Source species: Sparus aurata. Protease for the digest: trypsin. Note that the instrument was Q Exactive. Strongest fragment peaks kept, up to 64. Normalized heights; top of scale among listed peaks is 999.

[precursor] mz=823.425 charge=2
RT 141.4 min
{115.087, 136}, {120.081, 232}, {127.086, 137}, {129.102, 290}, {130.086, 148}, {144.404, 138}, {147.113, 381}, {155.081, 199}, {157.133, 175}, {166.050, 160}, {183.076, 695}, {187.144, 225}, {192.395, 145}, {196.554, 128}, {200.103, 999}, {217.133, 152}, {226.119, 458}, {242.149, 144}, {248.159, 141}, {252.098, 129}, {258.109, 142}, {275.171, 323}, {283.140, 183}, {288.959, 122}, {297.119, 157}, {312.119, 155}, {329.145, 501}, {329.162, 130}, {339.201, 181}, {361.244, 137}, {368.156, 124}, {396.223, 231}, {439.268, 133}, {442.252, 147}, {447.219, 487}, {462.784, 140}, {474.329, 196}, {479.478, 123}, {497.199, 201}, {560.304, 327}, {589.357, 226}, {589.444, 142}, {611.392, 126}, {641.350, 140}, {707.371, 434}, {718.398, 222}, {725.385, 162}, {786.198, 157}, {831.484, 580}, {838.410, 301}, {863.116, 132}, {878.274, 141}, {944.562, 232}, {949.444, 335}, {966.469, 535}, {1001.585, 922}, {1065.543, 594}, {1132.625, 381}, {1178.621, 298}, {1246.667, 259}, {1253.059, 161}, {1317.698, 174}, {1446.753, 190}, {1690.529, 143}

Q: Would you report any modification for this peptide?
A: No modifications to list.

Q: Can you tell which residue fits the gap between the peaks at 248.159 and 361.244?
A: Spacing 113.085 -> leucine or isoleucine (L/I), residue mass 113.084.

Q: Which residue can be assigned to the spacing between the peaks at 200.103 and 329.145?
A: A gap of 129.042 fits glutamate (E), residue mass 129.043.

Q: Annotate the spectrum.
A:
- y1-18, 129.102
- y1-17, 130.086
- y1, 147.113
- b2-17, 183.076
- b2, 200.103
- y2, 248.159
- QE internal, 258.109
- b3-17, 312.119
- b3, 329.145
- y3, 361.244
- y4, 474.329
- b5-17, 497.199
- y5, 589.357
- y6, 718.398
- y7, 831.484
- y8, 944.562
- y9, 1001.585
- y10, 1132.625
- y11, 1246.667
- y12, 1317.698
- y13, 1446.753

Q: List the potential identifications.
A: AQEANMGLLEDLLTK, 0.99
Likely co-fragmented peptide: LAGPQLVQMFIGDGAK [z=2] - b3 242.149, y3 275.171, b4 339.201, y5 447.219, y6 560.304, y7 707.371, y8 838.410, y9 966.469, y10 1065.543, y11 1178.621